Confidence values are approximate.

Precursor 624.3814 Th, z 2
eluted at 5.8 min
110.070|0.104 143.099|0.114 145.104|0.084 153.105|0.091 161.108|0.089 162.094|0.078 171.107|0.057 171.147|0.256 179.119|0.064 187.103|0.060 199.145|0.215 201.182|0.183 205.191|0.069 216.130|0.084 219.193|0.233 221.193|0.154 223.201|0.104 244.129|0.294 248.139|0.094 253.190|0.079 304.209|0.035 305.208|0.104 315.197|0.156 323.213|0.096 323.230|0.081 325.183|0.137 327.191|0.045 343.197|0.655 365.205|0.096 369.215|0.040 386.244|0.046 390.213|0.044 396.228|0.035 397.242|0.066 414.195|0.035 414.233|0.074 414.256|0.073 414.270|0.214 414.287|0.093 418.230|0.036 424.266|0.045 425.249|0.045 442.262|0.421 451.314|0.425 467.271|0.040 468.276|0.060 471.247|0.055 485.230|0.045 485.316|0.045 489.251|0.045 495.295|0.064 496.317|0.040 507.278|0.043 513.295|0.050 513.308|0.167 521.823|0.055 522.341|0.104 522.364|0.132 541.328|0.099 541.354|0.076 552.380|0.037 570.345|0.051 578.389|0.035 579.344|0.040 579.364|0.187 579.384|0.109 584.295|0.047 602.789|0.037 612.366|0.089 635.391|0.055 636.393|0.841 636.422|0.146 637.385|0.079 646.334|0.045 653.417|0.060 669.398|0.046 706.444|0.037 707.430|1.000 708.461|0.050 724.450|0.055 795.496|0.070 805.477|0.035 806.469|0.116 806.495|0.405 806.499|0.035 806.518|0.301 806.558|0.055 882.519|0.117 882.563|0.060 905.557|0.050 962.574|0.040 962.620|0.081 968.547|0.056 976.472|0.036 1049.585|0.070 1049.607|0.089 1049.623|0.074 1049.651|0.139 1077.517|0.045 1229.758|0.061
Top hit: VVSGVVAGGAK[+304.2054]
Chance of being right: 0.99
Modifications: an iTRAQ 8-plex tag on K11
Formula: C48[13C]7H98N15[15N]O16
Calculated monoisotopic mass: 1246.7552 Da
Precursor mass error: -5.6 ppm
Intensity explained: 45%
Organism: Arachis hypogaea
Precursor neutral mass: 1246.748 Da
Fragment assignments:
451.314: y1
522.364: y2
579.384: y3
636.393: y4
707.430: y5
806.499: y6
905.557: y7
962.574: y8
1049.623: y9
199.145: b2
343.197: b4
442.262: b5
541.328: b6
612.366: b7
669.398: b8
325.183: b4-H2O
171.147: a2
414.270: a5
244.129: int. VSG
305.208: whole tag

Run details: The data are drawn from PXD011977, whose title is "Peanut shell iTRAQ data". Sample from Arachis hypogaea. Conditions of this sample: run type: fraction series; material: shell; extract: high-pH reversed-phase peptide fraction; itraq channels: mixed treatment conditions. Digestion protease: trypsin. Run on TripleTOF 5600.